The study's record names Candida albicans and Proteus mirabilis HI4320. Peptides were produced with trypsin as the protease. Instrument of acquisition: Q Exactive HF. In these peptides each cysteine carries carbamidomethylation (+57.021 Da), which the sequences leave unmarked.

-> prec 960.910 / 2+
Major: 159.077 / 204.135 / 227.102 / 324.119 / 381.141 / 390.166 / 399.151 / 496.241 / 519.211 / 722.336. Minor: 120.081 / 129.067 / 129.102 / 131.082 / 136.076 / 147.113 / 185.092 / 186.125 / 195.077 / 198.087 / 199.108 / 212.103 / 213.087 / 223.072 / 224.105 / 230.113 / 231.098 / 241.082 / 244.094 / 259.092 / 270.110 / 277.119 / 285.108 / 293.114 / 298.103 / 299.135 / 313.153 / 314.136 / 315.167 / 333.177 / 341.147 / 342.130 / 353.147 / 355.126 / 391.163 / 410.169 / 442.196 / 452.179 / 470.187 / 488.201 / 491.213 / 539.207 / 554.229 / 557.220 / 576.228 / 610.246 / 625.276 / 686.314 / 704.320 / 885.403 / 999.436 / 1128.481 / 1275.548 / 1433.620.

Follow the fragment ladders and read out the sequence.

A neutral mass of 1919.805 Da follows from the precursor at m/z 960.910 with charge 2+.

y series, read from the C-terminus, beginning at water plus a proton (19.018):
y1 147.113: +128.095 = K
y2 204.135: +57.022 = G
y3 333.177: +129.042 = E
y4 496.241: +163.064 = Y
y5 625.276: +129.035 = E
y6 722.336: +97.060 = P
y7 885.403: +163.067 = Y
y8 999.436: +114.033 = N
y9 1128.481: +129.045 = E
y10 1275.548: +147.067 = F
y12 1433.620: +158.072 = a gap that could be A + S, or G + T
Mass difference, last y ion to MH+: 487.19 = residues left unassigned

From the N-terminus, the b series, with one proton (1.007) as its origin:
b2 259.092: +258.085 = a mass that would fit E + E
b(n) 488.201: +229.109 = a gap that could be Q + T

Putting the steps together: [gap 258.085][gap 229.109][gap 158.072]FENYPEYEGK. This is not a full sequence.

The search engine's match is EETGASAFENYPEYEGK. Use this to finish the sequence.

Gap 258.085 -> EE (258.085)
Gap 229.109 -> TGA (229.106)
Gap 158.072 -> SA (158.069)
Calculated mass 1919.806 Da; observed 1919.805 Da.

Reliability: 0.99
Fragment assignments: imm. F at 120.081; GA internal at 129.067; y1-H2O at 129.102; TG-CO internal at 131.082; imm. Y at 136.076; y1 at 147.113; TG internal at 159.077; y2-H2O at 186.125; PE-CO internal at 199.108; y2 at 204.135; TGA-H2O internal at 212.103; PE internal at 227.102; TGA internal at 230.113; a2 at 231.098; b2-H2O at 241.082; EN internal at 244.094; b2 at 259.092; FE internal at 277.119; EY internal at 293.114; y3-H2O at 315.167; y3 at 333.177; b3-H2O at 342.130; YPE internal at 390.166; FEN internal at 391.163; b4-H2O at 399.151; b5-H2O at 470.187; b5 at 488.201; y8-H2O²⁺ at 491.213; y4 at 496.241; PEYE internal at 519.211; b6-H2O at 557.220; PEYEG internal at 576.228; y5 at 625.276; y6-H2O at 704.320; y6 at 722.336; y7 at 885.403; y8 at 999.436; y9 at 1128.481; y10 at 1275.548; y12 at 1433.620